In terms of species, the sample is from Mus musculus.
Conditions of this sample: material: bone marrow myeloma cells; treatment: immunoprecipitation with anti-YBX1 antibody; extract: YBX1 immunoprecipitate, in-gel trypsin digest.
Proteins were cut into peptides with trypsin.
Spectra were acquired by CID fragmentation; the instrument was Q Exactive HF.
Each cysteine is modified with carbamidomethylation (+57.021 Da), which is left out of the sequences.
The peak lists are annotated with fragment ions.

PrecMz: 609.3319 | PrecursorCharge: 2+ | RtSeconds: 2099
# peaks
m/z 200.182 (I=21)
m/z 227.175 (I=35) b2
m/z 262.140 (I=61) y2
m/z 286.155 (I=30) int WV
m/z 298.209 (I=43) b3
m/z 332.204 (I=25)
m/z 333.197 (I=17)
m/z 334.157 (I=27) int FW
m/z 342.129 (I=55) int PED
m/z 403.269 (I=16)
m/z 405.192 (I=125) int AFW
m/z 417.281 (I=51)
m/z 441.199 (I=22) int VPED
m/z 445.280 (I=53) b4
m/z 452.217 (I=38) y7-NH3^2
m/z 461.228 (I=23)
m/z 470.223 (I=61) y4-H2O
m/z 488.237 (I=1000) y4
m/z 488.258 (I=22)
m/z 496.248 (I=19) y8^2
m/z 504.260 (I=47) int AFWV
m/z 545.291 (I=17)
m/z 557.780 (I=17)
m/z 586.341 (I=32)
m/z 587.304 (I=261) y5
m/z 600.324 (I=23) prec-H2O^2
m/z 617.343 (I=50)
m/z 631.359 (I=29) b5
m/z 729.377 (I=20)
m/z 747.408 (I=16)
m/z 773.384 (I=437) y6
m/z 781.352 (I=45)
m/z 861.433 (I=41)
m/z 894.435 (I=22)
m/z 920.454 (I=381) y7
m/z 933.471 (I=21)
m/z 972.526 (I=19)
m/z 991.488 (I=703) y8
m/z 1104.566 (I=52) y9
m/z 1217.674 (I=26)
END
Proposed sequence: IIAFWVPEDK
Estimated probability: 0.99
Lower-ranked matches: none
Modified residues: none; Calculated monoisotopic mass: 1216.6492 Da; Precursor error: +0.0 ppm; Intensity explained: 87%; Organism: Mus musculus; Cleavage: one end was not made by the enzyme